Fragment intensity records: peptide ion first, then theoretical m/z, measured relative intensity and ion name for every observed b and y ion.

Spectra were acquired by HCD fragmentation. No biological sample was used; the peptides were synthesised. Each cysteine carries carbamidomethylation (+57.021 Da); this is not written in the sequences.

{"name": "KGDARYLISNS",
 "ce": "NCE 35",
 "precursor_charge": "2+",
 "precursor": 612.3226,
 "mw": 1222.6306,
 "msms": [[106.050, 0.203, "y1"], [186.124, 0.136, "b2"], [220.093, 0.678, "y2"], [264.648, 0.051, "b5++"], [301.151, 0.305, "b3"], [307.125, 0.322, "y3"], [346.180, 0.119, "b6++"], [372.188, 0.034, "b4"], [402.722, 1.000, "b7++"], [420.209, 0.068, "y4"], [459.264, 0.712, "b8++"], [502.780, 0.373, "b9++"], [528.289, 0.169, "b5"], [559.801, 0.305, "b10++"], [691.352, 0.102, "b6"], [804.436, 0.560, "b7"], [852.457, 0.034, "y7"], [917.520, 0.458, "b8"], [923.495, 0.356, "y8"], [1004.552, 0.169, "b9"], [1038.521, 0.136, "y9"], [1095.543, 0.475, "y10"], [1118.595, 0.034, "b10"]]}

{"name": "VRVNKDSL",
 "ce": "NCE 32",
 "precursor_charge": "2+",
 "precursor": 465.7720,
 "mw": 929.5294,
 "msms": [[132.102, 0.210, "y1"], [219.134, 0.480, "y2"], [256.177, 0.150, "b2"], [299.195, 0.040, "b5++"], [334.161, 0.030, "y3"], [355.245, 0.070, "b3"], [356.709, 1.000, "b6++"], [400.225, 0.700, "b7++"], [416.238, 0.020, "y7++"], [462.256, 0.060, "y4"], [469.288, 0.410, "b4"], [597.383, 0.530, "b5"], [675.367, 0.040, "y6"], [712.410, 0.740, "b6"], [799.442, 0.160, "b7"]]}

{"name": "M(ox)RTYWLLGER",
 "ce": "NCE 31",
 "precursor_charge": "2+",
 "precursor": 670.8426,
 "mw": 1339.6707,
 "msms": [[175.119, 1.000, "y1"], [361.183, 0.400, "y3"], [474.267, 0.400, "y4"], [587.351, 0.400, "y5"], [597.325, 0.200, "y9++"], [773.430, 0.600, "y6"], [867.418, 0.400, "b6"], [936.494, 0.400, "y7"], [980.502, 0.400, "b7"], [1037.542, 1.000, "y8"], [1166.566, 0.400, "b9"]]}

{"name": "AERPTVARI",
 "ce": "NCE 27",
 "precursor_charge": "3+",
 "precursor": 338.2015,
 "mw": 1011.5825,
 "msms": [[132.102, 0.010, "y1"], [179.098, 0.040, "b3++"], [201.087, 0.050, "b2"], [278.148, 0.020, "b5++"], [288.203, 0.040, "y2"], [328.708, 0.050, "y6++"], [357.188, 0.150, "b3"], [359.240, 0.520, "y3"], [406.759, 0.500, "y7++"], [458.309, 0.230, "y4"], [471.280, 1.000, "y8++"], [555.289, 0.230, "b5"], [559.356, 0.090, "y5"], [654.357, 0.030, "b6"], [656.409, 0.170, "y6"]]}

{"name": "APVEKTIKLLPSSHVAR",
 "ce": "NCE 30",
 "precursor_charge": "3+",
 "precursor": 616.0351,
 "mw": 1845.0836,
 "msms": [[169.097, 0.140, "b2"], [175.119, 0.040, "y1"], [246.156, 0.020, "y2"], [268.166, 0.050, "b3"], [285.161, 0.020, "y5++"], [328.677, 0.020, "y6++"], [345.224, 0.020, "y3"], [377.204, 0.520, "y7++"], [397.208, 0.050, "b4"], [433.746, 0.080, "y8++"], [434.269, 0.040, "b8++"], [482.283, 0.040, "y4"], [490.811, 0.160, "b9++"], [525.303, 0.020, "b5"], [547.353, 0.210, "b10++"], [554.335, 0.030, "y10++"], [569.315, 0.060, "y5"], [610.877, 0.010, "y11++"], [626.351, 0.030, "b6"], [656.347, 0.110, "y6"], [661.401, 0.040, "y12++"], [725.449, 0.080, "y13++"], [739.435, 0.040, "b7"], [753.400, 1.000, "y7"], [789.970, 0.090, "y14++"], [839.504, 0.110, "y15++"], [866.484, 0.110, "y8"], [888.031, 0.030, "y16++"], [979.568, 0.060, "y9"], [980.614, 0.070, "b9"], [1093.698, 0.060, "b10"], [1107.663, 0.030, "y10"]]}

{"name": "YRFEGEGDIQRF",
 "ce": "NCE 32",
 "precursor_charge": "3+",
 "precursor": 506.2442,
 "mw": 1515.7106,
 "msms": [[166.086, 0.120, "y1"], [282.169, 0.080, "y4++"], [298.645, 0.020, "b4++"], [320.172, 0.160, "b2"], [322.187, 0.200, "y2"], [327.156, 0.020, "b5++"], [391.677, 0.020, "b6++"], [450.246, 1.000, "y3"], [461.225, 0.020, "y8++"], [467.240, 0.080, "b3"], [563.330, 0.600, "y4"], [596.283, 0.320, "b4"], [653.304, 0.490, "b5"], [676.323, 0.030, "b11++"], [677.331, 0.030, "y11++"], [678.357, 0.250, "y5"], [735.378, 0.520, "y6"], [782.347, 0.250, "b6"], [839.368, 0.120, "b7"], [864.421, 0.050, "y7"], [921.442, 0.040, "y8"], [954.395, 0.470, "b8"]]}

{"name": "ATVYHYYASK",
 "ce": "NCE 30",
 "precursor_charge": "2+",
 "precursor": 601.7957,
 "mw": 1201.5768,
 "msms": [[147.113, 0.380, "y1"], [173.092, 0.530, "b2"], [234.145, 0.370, "y2"], [272.160, 0.140, "b3"], [305.182, 0.220, "y3"], [384.687, 0.310, "y6++"], [466.219, 0.600, "y7++"], [468.245, 0.470, "y4"], [515.753, 0.730, "y8++"], [566.277, 0.330, "y9++"], [572.283, 0.240, "b5"], [631.309, 0.630, "y5"], [735.346, 0.160, "b6"], [768.367, 0.890, "y6"], [898.409, 0.170, "b7"], [931.431, 1.000, "y7"], [969.446, 0.180, "b8"], [1030.499, 0.620, "y8"]]}

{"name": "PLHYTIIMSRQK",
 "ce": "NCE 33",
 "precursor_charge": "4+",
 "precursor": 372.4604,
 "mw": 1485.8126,
 "msms": [[147.113, 0.060, "y1"], [174.605, 0.070, "b3++"], [211.144, 0.020, "b2"], [216.140, 0.010, "y3++"], [256.137, 0.020, "b4++"], [259.656, 0.020, "y4++"], [275.171, 0.020, "y2"], [306.661, 0.100, "b5++"], [325.176, 0.160, "y5++"], [348.203, 0.500, "b3"], [381.718, 0.170, "y6++"], [426.233, 0.040, "y10+++"], [431.272, 0.040, "y3"], [438.260, 0.050, "y7++"], [488.784, 0.030, "y8++"], [511.266, 0.090, "b4"], [518.305, 0.630, "y4"], [570.316, 0.020, "y9++"], [612.314, 0.120, "b5"], [649.345, 1.000, "y5"], [725.398, 0.040, "b6"], [762.429, 0.430, "y6"], [875.513, 0.050, "y7"], [976.561, 0.010, "y8"]]}

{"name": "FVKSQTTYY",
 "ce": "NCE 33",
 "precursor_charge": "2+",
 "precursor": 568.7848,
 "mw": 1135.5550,
 "msms": [[182.081, 1.000, "y1"], [247.144, 0.280, "b2"], [345.145, 0.640, "y2"], [375.239, 0.040, "b3"], [462.271, 0.050, "b4"], [590.330, 0.130, "b5"], [792.425, 0.270, "b7"], [890.425, 0.360, "y7"], [955.488, 0.110, "b8"], [989.494, 0.060, "y8"]]}

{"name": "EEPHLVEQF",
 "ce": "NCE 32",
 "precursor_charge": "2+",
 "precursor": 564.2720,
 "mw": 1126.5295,
 "msms": [[166.086, 1.000, "y1"], [259.092, 0.110, "b2"], [294.145, 0.060, "y2"], [481.733, 0.020, "b8++"], [493.204, 0.180, "b4"], [606.288, 0.290, "b5"], [705.357, 0.290, "b6"], [834.399, 0.390, "b7"], [869.452, 0.110, "y7"], [962.458, 0.170, "b8"]]}